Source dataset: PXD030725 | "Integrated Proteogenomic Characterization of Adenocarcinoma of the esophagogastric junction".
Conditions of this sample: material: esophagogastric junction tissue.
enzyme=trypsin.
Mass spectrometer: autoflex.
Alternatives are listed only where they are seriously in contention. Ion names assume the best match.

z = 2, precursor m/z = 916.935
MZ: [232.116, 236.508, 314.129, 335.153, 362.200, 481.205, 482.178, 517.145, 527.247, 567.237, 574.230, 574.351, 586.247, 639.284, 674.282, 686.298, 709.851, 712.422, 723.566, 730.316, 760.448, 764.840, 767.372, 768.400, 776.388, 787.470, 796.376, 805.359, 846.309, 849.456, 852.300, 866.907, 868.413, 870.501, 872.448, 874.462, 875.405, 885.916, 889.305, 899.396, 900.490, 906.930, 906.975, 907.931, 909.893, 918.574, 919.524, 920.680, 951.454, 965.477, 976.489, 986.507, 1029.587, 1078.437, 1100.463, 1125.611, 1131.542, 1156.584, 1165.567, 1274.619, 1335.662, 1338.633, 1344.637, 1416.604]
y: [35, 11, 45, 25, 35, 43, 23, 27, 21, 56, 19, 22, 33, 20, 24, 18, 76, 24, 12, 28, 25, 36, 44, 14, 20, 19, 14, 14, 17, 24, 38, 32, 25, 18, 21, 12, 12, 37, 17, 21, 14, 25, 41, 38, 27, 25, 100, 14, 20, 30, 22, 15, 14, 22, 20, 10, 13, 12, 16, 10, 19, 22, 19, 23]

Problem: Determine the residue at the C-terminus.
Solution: Lysine, symbol K.

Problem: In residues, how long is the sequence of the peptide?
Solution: The peptide has 17 residues.

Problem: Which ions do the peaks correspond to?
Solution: 362.200 (y4) | 567.237 (b5-18) | 574.351 (y6) | 686.298 (b6) | 764.840 (b14^2+) | 768.400 (y15^2+) | 846.309 (b7) | 874.462 (y9) | 907.931 (precursor-18^2+) | 1335.662 (y13)

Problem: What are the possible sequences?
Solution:
1. HC[Carbamidomethyl]TVSTC[Carbamidomethyl]LDGQVIGSAK, confident, 98%

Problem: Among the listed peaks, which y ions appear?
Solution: y4, y6, y9, y13 and y15.

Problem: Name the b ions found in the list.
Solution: b6, b7 and b14.

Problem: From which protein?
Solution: WD repeat- and FYVE domain-containing protein 4 (WDFY4, Q6ZS81), residues 1176 to 1192.

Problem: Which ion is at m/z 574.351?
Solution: m/z 574.351 corresponds to y6, i.e. the last 6 residues (VIGSAK), charge 1+.